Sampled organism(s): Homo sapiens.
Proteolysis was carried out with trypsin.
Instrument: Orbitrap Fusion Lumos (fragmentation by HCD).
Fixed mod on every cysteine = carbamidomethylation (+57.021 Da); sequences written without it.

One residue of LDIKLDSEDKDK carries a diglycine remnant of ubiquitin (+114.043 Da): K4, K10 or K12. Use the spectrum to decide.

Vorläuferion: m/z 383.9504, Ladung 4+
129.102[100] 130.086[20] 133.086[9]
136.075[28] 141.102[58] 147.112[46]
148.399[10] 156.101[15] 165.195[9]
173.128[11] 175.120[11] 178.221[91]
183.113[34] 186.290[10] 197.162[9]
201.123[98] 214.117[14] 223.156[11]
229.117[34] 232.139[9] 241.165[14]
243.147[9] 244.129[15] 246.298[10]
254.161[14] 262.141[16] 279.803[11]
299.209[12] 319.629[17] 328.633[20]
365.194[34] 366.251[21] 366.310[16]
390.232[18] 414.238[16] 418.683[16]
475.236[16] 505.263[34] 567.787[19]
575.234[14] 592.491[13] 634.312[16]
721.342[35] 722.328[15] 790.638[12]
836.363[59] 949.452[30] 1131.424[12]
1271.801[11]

It is on K4, making the peptide LDIK[GG]LDSEDKDK. The modification must be on K4, not on K10, to fit y4 at 505.263, y6 at 721.342 and y7 at 836.363. A modification at K4 accounts for y1 at 147.112, y6 at 721.342 and y7 at 836.363, whereas one at K12 does not.

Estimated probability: 99%
Fragment assignments: y1-H2O (129.102), y1-NH3 (130.086), y1 (147.112), a2 (201.123), b2 (229.117), y2-H2O (244.129), y2 (262.141), y3 (390.232), y7^2 (418.683), y8^2 (475.236), y4 (505.263), y5 (634.312), y6 (721.342), y7 (836.363), y8 (949.452)